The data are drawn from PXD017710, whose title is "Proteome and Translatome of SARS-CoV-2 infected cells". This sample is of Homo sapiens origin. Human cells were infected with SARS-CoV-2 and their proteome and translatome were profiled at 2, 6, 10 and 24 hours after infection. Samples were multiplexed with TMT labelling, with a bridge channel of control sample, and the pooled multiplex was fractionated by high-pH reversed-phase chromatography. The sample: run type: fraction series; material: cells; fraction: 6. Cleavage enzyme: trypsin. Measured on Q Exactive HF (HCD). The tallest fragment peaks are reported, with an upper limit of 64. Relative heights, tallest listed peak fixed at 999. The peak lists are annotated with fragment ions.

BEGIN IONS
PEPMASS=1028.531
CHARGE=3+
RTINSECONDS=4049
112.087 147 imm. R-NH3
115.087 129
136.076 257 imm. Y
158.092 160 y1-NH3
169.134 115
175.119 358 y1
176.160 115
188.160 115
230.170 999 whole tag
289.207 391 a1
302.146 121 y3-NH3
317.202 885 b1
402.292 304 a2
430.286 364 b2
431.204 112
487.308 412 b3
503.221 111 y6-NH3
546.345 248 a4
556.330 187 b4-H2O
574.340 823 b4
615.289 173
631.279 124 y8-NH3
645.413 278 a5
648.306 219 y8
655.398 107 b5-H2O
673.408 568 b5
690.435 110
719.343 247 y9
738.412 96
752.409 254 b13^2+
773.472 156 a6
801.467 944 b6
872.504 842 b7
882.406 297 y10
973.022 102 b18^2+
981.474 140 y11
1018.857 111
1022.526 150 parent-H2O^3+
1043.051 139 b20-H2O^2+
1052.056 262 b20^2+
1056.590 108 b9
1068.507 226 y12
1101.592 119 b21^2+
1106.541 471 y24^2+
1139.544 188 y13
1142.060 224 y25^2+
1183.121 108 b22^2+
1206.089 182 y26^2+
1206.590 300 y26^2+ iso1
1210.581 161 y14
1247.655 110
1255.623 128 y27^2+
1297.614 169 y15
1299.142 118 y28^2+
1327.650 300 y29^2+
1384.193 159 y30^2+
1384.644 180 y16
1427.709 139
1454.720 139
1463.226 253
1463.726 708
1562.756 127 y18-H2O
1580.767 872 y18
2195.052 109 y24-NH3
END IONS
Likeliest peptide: [+229.1629]-SLGSVQAPSYGARPVSSAASVYAGAGGSGSR (confidence 0.99)
Molecular formula: C128[13C]4H212N39[15N]O45
Matched intensity: 86%
Bond coverage: 19 of 30
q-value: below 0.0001
From protein: Keratin, type I cytoskeletal 18 (KRT18, P05783)
Protein positions: 15-45
Organism: Homo sapiens
Observed mass: 3082.571 Da